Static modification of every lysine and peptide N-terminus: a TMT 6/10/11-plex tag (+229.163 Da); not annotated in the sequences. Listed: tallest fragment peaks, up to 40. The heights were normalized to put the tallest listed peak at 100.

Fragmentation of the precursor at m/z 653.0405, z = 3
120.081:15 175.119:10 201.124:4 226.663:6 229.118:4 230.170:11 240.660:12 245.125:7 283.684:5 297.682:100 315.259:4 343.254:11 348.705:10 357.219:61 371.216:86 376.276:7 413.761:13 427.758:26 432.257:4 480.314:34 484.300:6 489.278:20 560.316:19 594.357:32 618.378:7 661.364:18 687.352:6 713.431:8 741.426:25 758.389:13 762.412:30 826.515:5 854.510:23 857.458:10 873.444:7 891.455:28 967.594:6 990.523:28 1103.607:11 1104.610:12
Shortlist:
#1 LHNFLIVETTAGGISR: 99%
Mods: only the fixed ones
Formula: C85[13C]4H146N23[15N]O25
Theoretical neutral mass: 1956.0996 Da
Precursor mass error: +0.1 ppm
Protein match: tRNA (cytosine(34)-C(5))-methyltransferase (Nsun2, Q9W4M9)
Location: 145-160
Organism: Drosophila melanogaster
Peak assignments: Imm-F 120.081, y1 175.119, int IS 201.124, int VE 229.118, whole tag 230.170, b2++ 240.660, y2-NH3 245.125, b3++ 297.682, a1 315.259, b1 343.254, b4++ 371.216, b5++ 427.758, y4 432.257, b2 480.314, b6++ 484.300, y5 489.278, y6 560.316, b3 594.357, y7 661.364, a4 713.431, b4 741.426, y8 762.412, a5 826.515, b5 854.510, y9-H2O 873.444, y9 891.455, b6 967.594, y10 990.523, y11 1103.607, y11 13C 1104.610

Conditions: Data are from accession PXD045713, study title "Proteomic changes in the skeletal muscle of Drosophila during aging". Origin (species): Drosophila melanogaster. Sample conditions: run type: fraction series; strain: w1118; material: thorax (skeletal muscle), male; mixed conditions: age 1 week and 8 weeks; fraction: 14. The proteins underwent trypsin digestion. Instrument used: Orbitrap Fusion. Fragmentation used: HCD.